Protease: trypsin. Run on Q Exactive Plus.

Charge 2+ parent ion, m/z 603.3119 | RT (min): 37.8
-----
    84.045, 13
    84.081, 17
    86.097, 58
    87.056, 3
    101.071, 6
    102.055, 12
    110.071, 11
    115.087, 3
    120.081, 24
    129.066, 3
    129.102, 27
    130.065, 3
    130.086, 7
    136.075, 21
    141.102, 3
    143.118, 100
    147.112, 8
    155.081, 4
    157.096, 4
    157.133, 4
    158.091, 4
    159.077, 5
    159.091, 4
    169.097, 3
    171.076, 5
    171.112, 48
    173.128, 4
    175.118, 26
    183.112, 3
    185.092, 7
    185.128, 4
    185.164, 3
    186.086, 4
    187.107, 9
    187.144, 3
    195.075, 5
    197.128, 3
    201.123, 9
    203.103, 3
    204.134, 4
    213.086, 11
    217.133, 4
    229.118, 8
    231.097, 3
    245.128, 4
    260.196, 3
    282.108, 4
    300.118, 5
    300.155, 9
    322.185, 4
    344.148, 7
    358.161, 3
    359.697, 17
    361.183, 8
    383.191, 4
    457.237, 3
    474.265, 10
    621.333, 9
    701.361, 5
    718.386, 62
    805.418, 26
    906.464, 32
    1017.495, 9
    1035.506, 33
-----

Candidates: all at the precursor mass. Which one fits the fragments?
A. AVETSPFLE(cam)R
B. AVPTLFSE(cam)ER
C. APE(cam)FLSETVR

Answer: A (AVETSPFLE(cam)R). Matched b and y ion counts: 11 for A, 3 for B and 2 for C.

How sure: fairly confident, 90%
Peak identities: 84.045 [Imm-E-18], 86.097 [Imm-L/I], 102.055 [Imm-E], 120.081 [Imm-F], 143.118 [a2], 157.096 [internal SP-28], 158.091 [y1-17], 171.112 [b2], 175.118 [y1], 185.092 [internal SP], 201.123 [internal VE-28], 203.103 [internal ET-28], 213.086 [internal ET-18], 217.133 [internal PF-28], 229.118 [internal VE], 231.097 [internal ET], 245.128 [internal PF], 300.155 [b3], 359.697 [y5^2], 361.183 [y2], 383.191 [b4-18], 457.237 [y3-17], 474.265 [y3], 621.333 [y4], 701.361 [y5-17], 718.386 [y5], 805.418 [y6], 906.464 [y7], 1017.495 [y8-18], 1035.506 [y8]